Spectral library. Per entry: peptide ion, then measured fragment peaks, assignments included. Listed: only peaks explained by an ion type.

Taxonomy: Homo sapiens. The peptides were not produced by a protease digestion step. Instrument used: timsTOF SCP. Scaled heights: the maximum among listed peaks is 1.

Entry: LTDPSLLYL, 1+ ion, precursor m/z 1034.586
627.333 (1.000) (b6+)
609.328 (0.564) (b6-H2O+)
740.419 (0.551) (b7+)
705.420 (0.417) (y6+)
298.178 (0.345) (int(PSL))
574.325 (0.312) (int(PSLLY))
411.262 (0.263) (int(PSLL))
722.415 (0.263) (b7-H2O+)
514.250 (0.245) (b5+)
496.239 (0.161) (b5-H2O+)
903.491 (0.152) (b8+)
413.210 (0.141) (int(DPSL))
282.111 (0.101) (int(DPS-H2O))
408.253 (0.088) (y3+)
599.336 (0.077) (a6+)
330.166 (0.071) (b3+)
712.434 (0.049) (a7+)
300.120 (0.040) (int(DPS))
427.221 (0.038) (b4+)
Match confidence: 99%